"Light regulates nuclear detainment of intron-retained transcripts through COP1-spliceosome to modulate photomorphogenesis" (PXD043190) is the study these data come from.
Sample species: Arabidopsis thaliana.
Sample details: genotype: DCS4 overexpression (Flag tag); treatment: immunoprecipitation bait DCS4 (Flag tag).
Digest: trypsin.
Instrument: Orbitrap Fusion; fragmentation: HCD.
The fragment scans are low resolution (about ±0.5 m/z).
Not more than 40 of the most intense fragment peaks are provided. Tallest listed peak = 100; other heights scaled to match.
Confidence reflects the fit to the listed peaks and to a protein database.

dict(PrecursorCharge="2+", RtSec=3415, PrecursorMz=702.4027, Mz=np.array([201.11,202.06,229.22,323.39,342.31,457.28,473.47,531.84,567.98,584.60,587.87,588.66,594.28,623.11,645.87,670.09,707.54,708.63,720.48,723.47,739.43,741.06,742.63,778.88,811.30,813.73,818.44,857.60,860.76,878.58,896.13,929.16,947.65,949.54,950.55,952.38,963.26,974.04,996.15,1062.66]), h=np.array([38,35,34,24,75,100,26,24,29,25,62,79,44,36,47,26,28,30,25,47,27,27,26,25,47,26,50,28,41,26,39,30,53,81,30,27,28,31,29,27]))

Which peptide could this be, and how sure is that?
{"EVLLELLHPGQR": "99%"}

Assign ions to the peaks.
  457.28 y4+
  594.28 y5+
  707.54 y6+
  949.54 y8+
  1062.66 y9+
  531.84 y9++
  588.66 y10++
  229.22 b2+
  342.31 b3+
  947.65 b8+
  201.11 a2+
  950.55 y8+ M+1

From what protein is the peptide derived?
GTP-binding protein OBGC, chloroplastic (OBGL, Q8L7L0), residues 322 to 333 (shared; other genes: 1).

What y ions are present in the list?
y4, y5, y6, y8, y9 and y10.

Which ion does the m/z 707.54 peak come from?
That peak, m/z 707.54, is y6+: the last 6 residues (LHPGQR), charge 1+.